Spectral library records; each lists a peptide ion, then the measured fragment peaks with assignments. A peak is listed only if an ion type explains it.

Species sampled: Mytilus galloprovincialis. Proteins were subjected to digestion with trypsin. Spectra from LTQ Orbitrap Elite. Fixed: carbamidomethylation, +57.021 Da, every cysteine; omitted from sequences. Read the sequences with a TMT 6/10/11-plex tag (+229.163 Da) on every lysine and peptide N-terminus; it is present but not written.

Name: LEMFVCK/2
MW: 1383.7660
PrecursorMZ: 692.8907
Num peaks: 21
120.081 88 immonium F
230.170 999 intact tag
315.259 154 a1
343.254 150 b1
376.275 189 y1
408.160 49 int(EMF)
444.303 71 a2
472.296 372 b2
519.280 38 y2-NH3
536.305 291 y2
575.342 64 a3
603.336 345 b3
722.408 139 a4
750.404 341 b4
782.440 146 y4
821.473 81 a5
849.470 176 b5
913.484 146 y5
981.510 64 a6
1009.505 73 b6
1042.519 110 y6
Conf.: very strong, 99%

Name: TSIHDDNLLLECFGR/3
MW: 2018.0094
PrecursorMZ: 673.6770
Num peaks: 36
110.071 999 immonium H
112.087 44 immonium R-NH3
120.081 66 immonium F
175.119 148 y1
199.181 59 int(LL-CO)
227.176 38 int(LL)
230.170 285 intact tag
253.094 56 int(HD)
290.081 41 int(EC)
331.217 42 b1
362.183 44 y3-NH3
368.122 43 int(HDD)
379.209 42 y3
400.242 40 b2-H2O
403.166 63 int(LEC)
418.250 291 b2
449.726 45 b6^2
482.163 45 int(HDDN)
503.339 264 a3
506.751 45 b7^2
513.325 55 b3-H2O
531.334 778 b3
539.240 138 y4
640.400 49 a4
650.273 48 y5-H2O
668.283 225 y5
668.391 61 b4
781.365 534 y6
783.419 37 b5
894.448 443 y7
898.447 46 b6
1007.530 72 y8
1012.484 42 b7
1121.580 83 y9
1236.597 75 y10
1351.620 99 y11
Conf.: very strong, 99%

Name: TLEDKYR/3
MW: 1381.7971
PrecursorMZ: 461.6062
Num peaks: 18
102.055 114 immonium E
112.087 105 immonium R-NH3
136.076 420 immonium Y
158.092 101 y1-NH3
175.119 389 y1
230.170 999 intact tag
303.223 71 a1
321.156 95 y2-NH3
331.217 166 b1
338.182 43 y2
444.303 171 b2
523.316 41 b5^2
573.343 171 b3
688.372 534 b4
793.436 69 y4-NH3
810.459 72 y4
922.486 94 y5-NH3
939.498 55 y5
Conf.: very strong, 99%

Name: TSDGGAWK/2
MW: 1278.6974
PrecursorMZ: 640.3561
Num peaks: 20
159.092 43 immonium W
230.170 999 intact tag
303.223 102 a1
331.218 124 b1
376.276 322 y1
418.250 69 b2
533.277 464 b3
562.355 208 y2
590.302 65 b4
633.392 81 y3
647.320 216 b5
690.363 262 a6
690.411 68 y4
718.357 319 b6
747.434 432 y5
862.466 102 y6
876.442 151 a7
904.434 185 b7
949.493 186 y7
1279.706 189 p
Conf.: very strong, 99%

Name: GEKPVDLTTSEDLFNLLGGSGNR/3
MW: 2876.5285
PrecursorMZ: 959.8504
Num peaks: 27
120.081 221 immonium F
175.119 156 y1
230.170 992 intact tag
332.108 102 int(SED)
375.203 85 int(LFN)
416.234 170 b2
433.214 105 y4
542.821 124 b6^2
547.259 379 y6
649.888 83 b8^2
660.340 532 y7
745.491 137 a3
773.427 370 y8
773.489 152 b3
870.438 97 y9-NH3
887.469 786 y9
1034.531 820 y10
1084.630 293 b6
1147.620 999 y11
1245.619 98 y12-NH3
1262.645 579 y12
1391.684 215 y13
1478.718 450 y14
1579.753 274 y15
1680.794 539 y16
1730.904 605 b12
1793.883 737 y17
Conf.: very strong, 99%